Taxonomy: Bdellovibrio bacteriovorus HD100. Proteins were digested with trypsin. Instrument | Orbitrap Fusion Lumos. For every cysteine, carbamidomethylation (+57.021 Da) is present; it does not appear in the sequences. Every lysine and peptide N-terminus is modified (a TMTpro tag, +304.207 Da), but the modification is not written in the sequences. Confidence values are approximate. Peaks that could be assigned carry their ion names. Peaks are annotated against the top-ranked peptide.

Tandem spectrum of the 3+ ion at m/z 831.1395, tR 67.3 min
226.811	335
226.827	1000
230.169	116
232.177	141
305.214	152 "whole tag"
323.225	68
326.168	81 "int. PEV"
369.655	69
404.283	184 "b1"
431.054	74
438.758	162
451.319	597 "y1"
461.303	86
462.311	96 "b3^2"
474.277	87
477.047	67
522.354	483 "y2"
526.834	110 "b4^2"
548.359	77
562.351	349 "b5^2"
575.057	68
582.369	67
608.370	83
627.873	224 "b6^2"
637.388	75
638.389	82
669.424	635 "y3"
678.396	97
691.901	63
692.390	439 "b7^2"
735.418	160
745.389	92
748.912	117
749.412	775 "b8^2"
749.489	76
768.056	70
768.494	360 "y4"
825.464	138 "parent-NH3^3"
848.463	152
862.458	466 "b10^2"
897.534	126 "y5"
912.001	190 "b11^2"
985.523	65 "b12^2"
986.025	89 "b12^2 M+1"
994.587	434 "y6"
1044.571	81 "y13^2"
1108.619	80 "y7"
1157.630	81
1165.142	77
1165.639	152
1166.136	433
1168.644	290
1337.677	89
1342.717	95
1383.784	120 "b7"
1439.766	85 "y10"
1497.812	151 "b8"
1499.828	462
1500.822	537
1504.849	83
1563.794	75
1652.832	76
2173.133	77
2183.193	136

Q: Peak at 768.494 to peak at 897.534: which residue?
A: The gap equals 129.040 and corresponds to glutamate (E), which has a residue mass of 129.043.

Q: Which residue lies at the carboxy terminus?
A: Lysine, symbol K.

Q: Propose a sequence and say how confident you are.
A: VSKEAMENPEVFAK 0.99

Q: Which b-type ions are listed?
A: b1, b3, b4, b5, b6, b7, b8, b10, b11 and b12.

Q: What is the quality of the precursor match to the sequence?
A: Calculated m/z: 831.1397; error: -0.3 ppm.

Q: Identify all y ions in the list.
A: y1, y2, y3, y4, y5, y6, y7, y10 and y13.